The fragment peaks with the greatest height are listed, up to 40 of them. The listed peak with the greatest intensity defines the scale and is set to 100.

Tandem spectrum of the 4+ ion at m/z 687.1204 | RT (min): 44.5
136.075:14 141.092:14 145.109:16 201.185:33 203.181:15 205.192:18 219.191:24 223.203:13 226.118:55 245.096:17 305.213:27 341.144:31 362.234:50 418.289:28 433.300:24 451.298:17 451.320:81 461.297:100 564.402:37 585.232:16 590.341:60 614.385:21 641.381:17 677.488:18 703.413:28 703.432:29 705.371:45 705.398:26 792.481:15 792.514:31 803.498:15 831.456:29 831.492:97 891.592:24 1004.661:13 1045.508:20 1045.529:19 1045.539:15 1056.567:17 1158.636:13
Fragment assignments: {"y(1)": 451.32, "y(2)": 614.39, "b(1)": 362.23, "b(2)": 461.30, "b(4)": 705.40, "b(7)": 1045.53, "b(8)": 1158.64, "a(2)": 433.30, "PM(ox)PNE internal": 585.23, "imm Y": 136.08, "intact tag": 305.21}
Leading candidate: (itraq8)-GVPM(ox)PNELIFITANEANYK(itraq8) (90%)
Modifications: an iTRAQ 8-plex tag on the N-terminus, oxidation on M4 and an iTRAQ 8-plex tag on K19
Monoisotopic mass: 2744.4669 Da
Error: -5.2 ppm
Cleavages seen: 7 of 18
Organism: Felis catus
Measured neutral mass: 2744.452 Da

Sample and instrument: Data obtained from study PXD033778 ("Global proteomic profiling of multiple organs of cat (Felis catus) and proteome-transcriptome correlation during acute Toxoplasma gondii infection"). The sample was obtained from Felis catus. Sample details: time: 7 days post-infection. Proteins were digested with trypsin. MS used: TripleTOF 5600.